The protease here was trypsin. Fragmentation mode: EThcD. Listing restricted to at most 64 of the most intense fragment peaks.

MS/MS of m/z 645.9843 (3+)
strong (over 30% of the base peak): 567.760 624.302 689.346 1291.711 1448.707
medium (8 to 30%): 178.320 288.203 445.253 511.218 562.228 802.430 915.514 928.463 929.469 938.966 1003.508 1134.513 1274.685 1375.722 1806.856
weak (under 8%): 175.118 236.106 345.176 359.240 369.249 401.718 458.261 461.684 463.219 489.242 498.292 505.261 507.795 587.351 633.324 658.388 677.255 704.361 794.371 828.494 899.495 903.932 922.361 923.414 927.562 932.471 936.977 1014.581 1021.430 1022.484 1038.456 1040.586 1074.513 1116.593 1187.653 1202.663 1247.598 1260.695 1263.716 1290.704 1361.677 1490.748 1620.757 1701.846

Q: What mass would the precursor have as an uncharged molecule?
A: 1934.931 Da, the result of (m/z minus 1.00728) times 3.

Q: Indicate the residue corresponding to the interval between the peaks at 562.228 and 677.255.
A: The two peaks differ by 115.027; this matches aspartate (D), residue mass 115.027.

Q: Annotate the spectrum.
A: 505.26 = y5 | 689.35 = y7 | 345.18 = y7++ | 802.43 = y8 | 401.72 = y8++ | 915.51 = y9 | 458.26 = y9++ | 1014.58 = y10 | 507.80 = y10++ | 489.24 = z5 | 899.50 = z9 | 1260.70 = z12 | 1375.72 = z13 | 1490.75 = z14 | 1701.85 = z16 | 922.36 = b8 | 1021.43 = b9 | 1134.51 = b10 | 1247.60 = b11 | 236.11 = c2 | 562.23 = c5 | 677.26 = c6 | 1038.46 = c9 | 1361.68 = c12 | 1448.71 = c13 | 1620.76 = c15 | 1806.86 = c17

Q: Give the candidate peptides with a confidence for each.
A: M[+15.9949]ANPDDYVVLIPSDGSVK
Conf.: secure, 99%
Looks chimeric with: SFEVGLAEVAIR [z=2] - 175.12 = y1 | 288.20 = y2 | 359.24 = y3 | 463.22 = b4 | 587.35 = y5 | 633.32 = b6 | 658.39 = y6 | 704.36 = b7 | 828.49 = y8 | 927.56 = y9 | 932.47 = b9 | 1003.51 = b10 | 1116.59 = b11